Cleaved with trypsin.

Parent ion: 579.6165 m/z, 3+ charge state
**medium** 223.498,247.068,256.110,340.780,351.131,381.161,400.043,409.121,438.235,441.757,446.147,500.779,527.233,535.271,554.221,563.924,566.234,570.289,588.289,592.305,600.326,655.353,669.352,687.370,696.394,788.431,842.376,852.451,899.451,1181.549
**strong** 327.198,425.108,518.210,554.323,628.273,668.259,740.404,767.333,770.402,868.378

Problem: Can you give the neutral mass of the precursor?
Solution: The calculation (m/z − 1.00728) × 3 returns 1735.828 Da.

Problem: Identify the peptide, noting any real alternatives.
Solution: LKTPNWETVNET[Phospho]PK (0.99)

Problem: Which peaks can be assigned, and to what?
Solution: 554.221 (y4), 668.259 (y5), 767.333 (y6), 868.378 (y7), 554.323 (b5), 740.404 (b6), 592.305 (b10(2+)), 327.198 (y3-H3PO4), 570.289 (y5-H3PO4), 669.352 (y6-H3PO4), 770.402 (y7-H3PO4), 899.451 (y8-H3PO4), 425.108 (int(NET[Phospho])), 628.273 (int(PNWET))

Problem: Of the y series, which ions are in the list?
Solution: y4, y5, y6 and y7.

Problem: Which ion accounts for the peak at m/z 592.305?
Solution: Ion: b10(2+). m/z: 592.305. Corresponds to the first 10 residues (LKTPNWETVN), charge 2+.